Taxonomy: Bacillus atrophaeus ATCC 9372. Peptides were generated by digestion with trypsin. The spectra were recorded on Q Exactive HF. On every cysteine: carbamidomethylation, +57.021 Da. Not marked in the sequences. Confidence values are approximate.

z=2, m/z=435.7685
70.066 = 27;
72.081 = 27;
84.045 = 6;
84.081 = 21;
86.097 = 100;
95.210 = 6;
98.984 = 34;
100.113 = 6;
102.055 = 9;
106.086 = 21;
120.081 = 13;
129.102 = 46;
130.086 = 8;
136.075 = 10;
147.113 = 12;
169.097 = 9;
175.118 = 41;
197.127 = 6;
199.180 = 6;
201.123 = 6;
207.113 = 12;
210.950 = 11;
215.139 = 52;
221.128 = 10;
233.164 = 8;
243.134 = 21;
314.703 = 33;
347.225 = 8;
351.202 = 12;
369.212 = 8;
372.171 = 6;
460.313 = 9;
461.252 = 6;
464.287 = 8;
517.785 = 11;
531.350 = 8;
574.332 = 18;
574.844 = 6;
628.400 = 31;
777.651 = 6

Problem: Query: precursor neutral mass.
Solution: Computed: 869.522 Da. Method: (m/z − 1.00728) × 2.

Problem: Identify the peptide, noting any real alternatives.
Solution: LEPALSLK (99%)

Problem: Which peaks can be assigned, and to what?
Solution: Imm-L/I = 86.10, a2 = 215.14, y1-H2O = 129.10, y6 2+ = 314.70, y6 = 628.40, Imm-P = 70.07, Imm-K-NH3 = 84.08, b2 = 243.13, y1 = 147.11, y4 = 460.31, Imm-E = 102.06, int. PA = 169.10, y5 = 531.35, y3 = 347.23, int. PALS = 369.21, y1-NH3 = 130.09, int. LS = 201.12, Imm-E-H2O = 84.05

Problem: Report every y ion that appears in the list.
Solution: y1, y3, y4, y5 and y6.

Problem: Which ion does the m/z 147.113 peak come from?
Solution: The peak at m/z 147.113 is y1: the last residue (K), charge 1+.